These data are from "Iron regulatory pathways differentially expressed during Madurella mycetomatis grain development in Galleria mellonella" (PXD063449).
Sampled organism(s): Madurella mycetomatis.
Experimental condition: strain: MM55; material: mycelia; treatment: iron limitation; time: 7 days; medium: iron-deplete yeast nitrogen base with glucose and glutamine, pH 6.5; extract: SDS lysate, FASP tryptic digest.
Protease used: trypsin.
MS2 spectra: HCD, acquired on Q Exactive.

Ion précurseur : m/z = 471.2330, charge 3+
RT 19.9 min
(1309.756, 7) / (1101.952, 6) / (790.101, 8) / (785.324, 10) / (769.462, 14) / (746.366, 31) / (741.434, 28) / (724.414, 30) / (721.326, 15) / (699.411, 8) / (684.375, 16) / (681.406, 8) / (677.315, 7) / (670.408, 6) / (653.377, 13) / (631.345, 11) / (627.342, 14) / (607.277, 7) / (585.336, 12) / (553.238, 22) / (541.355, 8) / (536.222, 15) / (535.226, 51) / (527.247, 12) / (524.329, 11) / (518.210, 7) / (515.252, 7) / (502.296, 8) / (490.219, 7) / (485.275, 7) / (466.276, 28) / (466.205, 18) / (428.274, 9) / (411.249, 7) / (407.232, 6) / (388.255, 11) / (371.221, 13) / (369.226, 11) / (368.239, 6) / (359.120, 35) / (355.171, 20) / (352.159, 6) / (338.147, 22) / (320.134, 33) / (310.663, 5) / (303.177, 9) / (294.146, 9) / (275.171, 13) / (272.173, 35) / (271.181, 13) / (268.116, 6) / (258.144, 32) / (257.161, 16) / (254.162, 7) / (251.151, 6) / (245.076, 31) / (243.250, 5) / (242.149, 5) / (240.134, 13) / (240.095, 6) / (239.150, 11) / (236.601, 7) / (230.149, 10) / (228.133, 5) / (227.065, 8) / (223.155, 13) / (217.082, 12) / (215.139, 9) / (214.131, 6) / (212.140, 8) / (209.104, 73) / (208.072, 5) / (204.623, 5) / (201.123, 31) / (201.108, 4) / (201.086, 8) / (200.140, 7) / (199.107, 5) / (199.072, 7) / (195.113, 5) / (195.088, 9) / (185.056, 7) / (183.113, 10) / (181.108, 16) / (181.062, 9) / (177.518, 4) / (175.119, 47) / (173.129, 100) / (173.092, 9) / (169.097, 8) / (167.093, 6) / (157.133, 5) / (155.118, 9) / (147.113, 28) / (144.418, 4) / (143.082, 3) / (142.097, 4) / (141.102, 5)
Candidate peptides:
- HAEQSIDENLQK (0.99)
Mods: none | Error: +2.3 ppm | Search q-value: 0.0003 | Taxon: Madurella mycetomatis | Precursor neutral mass: 1410.677 Da | Order not shown by the fragments: H1-A2
Ion assignments: [(147.113, "y1"), (181.108, "a2"), (209.104, "b2"), (257.161, "y2-H2O"), (258.144, "y2-NH3"), (268.116, "b5-H2O(2+)"), (275.171, "y2"), (320.134, "b3-H2O"), (338.147, "b3"), (359.120, "internal DEN"), (388.255, "y3"), (466.205, "b4"), (485.275, "y4-NH3"), (502.296, "y4"), (535.226, "b5-H2O"), (553.238, "b5"), (631.345, "y5"), (746.366, "y6")]